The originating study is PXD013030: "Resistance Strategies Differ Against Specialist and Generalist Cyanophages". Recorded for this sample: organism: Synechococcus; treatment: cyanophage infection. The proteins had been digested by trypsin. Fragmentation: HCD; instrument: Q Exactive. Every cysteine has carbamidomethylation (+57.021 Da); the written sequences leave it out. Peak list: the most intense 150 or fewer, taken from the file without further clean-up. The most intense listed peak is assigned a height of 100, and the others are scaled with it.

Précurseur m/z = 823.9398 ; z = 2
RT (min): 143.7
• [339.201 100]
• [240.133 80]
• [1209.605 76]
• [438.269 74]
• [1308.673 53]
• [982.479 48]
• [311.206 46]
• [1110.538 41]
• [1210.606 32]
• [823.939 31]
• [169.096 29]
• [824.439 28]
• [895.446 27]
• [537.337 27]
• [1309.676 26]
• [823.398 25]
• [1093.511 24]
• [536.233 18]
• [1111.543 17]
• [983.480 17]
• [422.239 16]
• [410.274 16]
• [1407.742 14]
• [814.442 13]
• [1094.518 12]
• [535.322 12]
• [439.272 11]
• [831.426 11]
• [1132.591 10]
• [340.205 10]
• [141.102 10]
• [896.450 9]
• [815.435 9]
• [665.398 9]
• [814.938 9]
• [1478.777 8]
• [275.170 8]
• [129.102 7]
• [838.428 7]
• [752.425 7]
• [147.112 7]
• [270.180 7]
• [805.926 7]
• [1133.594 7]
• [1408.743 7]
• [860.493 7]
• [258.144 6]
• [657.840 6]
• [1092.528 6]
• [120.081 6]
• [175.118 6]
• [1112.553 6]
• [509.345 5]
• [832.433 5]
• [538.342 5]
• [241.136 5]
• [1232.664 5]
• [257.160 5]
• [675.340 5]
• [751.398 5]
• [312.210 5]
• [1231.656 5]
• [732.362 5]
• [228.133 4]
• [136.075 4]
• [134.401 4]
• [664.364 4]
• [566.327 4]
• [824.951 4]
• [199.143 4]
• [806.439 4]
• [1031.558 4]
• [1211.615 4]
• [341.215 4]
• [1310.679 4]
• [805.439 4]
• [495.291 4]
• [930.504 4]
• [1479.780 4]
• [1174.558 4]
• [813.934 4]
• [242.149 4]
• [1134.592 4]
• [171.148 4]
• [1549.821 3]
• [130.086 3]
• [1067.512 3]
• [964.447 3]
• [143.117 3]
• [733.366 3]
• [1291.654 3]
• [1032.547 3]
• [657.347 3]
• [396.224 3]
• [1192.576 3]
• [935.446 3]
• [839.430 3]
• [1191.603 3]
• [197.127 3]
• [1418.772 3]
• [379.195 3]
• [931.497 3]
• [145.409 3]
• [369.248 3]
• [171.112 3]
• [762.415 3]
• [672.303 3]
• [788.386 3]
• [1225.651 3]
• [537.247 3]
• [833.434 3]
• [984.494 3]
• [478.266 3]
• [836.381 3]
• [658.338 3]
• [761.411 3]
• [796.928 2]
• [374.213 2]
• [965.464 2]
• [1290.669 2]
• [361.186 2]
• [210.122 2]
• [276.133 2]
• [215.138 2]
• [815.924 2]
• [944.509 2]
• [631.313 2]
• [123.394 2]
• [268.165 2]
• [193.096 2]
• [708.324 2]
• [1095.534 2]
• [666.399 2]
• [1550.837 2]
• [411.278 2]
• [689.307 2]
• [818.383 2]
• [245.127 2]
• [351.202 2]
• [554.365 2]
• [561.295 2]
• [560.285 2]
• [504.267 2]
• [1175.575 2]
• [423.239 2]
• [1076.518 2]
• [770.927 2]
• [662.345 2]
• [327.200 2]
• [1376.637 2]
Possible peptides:
- PAAVVVQSGSSELFQK | almost certain
Modifications: none | Elemental formula: C73H119N19O24 | Precursor mass error: -1.5 ppm | Intensity explained: 77% | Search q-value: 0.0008 | Order taken from the database: none
Interpreted peaks: [(120.081, "immonium F"), (129.102, "y1-H2O"), (130.086, "y1-NH3"), (141.102, "a2"), (143.117, "int AV-CO"), (147.112, "y1"), (169.096, "b2"), (171.112, "int AV"), (171.148, "int VV-CO"), (199.143, "int VV"), (228.133, "int VQ"), (240.133, "b3"), (241.136, "b3+i"), (242.149, "int AAV"), (257.160, "y2-H2O"), (258.144, "y2-NH3"), (270.180, "int AVV"), (275.170, "y2"), (276.133, "int FQ"), (311.206, "a4"), (312.210, "a4+i"), (327.200, "int VVQ"), (339.201, "b4"), (340.205, "b4+i"), (341.215, "int AAVV"), (369.248, "int AVVV"), (410.274, "a5"), (411.278, "a5+i"), (422.239, "y3"), (423.239, "y3+i"), (438.269, "b5"), (439.272, "b5+i"), (509.345, "a6"), (535.322, "y4"), (537.337, "b6"), (538.342, "b6+i"), (664.364, "y5"), (665.398, "b7"), (666.399, "b7+i"), (751.398, "y6"), (752.425, "b8"), (823.939, "p²⁺"), (824.439, "p²⁺+i"), (838.428, "y7"), (839.430, "y7+i"), (895.446, "y8"), (896.450, "y8+i"), (982.479, "y9"), (983.480, "y9+i"), (1092.528, "y10-H2O"), (1093.511, "y10-NH3"), (1094.518, "y10-NH3+i"), (1110.538, "y10"), (1111.543, "y10+i"), (1112.553, "y10+2i"), (1191.603, "y11-H2O"), (1192.576, "y11-NH3"), (1209.605, "y11"), (1210.606, "y11+i"), (1211.615, "y11+2i"), (1290.669, "y12-H2O"), (1291.654, "y12-NH3"), (1308.673, "y12"), (1309.676, "y12+i"), (1310.679, "y12+2i"), (1407.742, "y13"), (1408.743, "y13+i"), (1478.777, "y14"), (1479.780, "y14+i"), (1549.821, "y15"), (1550.837, "y15+i")]